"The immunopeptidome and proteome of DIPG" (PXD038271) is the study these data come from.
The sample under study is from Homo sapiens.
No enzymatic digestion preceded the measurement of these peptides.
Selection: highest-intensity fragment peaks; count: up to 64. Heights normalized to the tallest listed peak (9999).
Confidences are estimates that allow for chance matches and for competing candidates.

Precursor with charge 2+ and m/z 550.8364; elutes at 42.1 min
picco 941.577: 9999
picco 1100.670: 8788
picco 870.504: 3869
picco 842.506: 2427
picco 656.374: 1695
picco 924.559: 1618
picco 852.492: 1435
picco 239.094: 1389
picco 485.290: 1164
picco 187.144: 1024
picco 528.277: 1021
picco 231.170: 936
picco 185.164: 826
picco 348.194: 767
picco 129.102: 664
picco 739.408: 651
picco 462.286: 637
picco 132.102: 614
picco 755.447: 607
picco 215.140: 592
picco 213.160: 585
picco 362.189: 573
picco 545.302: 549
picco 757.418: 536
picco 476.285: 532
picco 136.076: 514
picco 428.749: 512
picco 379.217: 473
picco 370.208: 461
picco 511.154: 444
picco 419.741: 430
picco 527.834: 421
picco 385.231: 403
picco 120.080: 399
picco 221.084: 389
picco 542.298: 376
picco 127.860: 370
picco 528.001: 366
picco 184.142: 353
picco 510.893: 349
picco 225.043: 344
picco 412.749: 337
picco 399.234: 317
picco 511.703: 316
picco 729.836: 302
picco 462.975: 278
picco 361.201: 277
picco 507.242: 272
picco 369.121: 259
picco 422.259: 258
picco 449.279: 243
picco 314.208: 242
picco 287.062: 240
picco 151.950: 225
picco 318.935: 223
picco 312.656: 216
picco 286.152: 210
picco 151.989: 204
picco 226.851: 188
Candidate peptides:
  RELEKTLVI (99%)
Precursor mass error: -1.7 ppm | Intensity explained: 47% | Cleavages seen: 7 of 8
Assigned peaks: prec (1100.670), b7 (870.504), a7 (842.506), b5 (656.374), b7-H2O (852.492), b8 2+ (485.290), b4 (528.277), y2 (231.170), b6-H2O (739.408), y1 (132.102), y2-H2O (213.160), b6 (757.418), b8-H2O 2+ (476.285), b6 2+ (379.217), b6-H2O 2+ (370.208), b3 (399.234), TLV internal (314.208), b2 (286.152)